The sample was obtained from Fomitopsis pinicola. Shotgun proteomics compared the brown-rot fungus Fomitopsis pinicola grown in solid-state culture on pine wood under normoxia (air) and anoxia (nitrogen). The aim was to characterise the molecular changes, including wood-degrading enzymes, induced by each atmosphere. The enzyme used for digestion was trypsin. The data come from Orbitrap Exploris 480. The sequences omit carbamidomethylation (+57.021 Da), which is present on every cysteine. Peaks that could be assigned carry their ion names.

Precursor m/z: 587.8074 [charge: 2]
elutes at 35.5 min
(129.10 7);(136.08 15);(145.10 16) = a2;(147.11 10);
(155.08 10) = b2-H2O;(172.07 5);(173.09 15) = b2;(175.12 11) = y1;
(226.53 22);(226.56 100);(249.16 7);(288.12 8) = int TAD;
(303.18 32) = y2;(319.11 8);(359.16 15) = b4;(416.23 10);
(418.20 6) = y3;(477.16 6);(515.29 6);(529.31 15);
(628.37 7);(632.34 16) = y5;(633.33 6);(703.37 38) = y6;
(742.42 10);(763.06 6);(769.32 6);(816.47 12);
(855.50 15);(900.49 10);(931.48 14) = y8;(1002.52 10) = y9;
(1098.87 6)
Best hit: ATADIATLDQR, 0.99
Mods: none | Matched intensity: 40% | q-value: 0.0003 | Protein: Histone acetyltransferase type B catalytic subunit (FOMPIDRAFT_1037478, S8FAF4) | Neutral mass: 1173.600 Da | Residues whose order the peaks leave open: A1-T2, T7-L8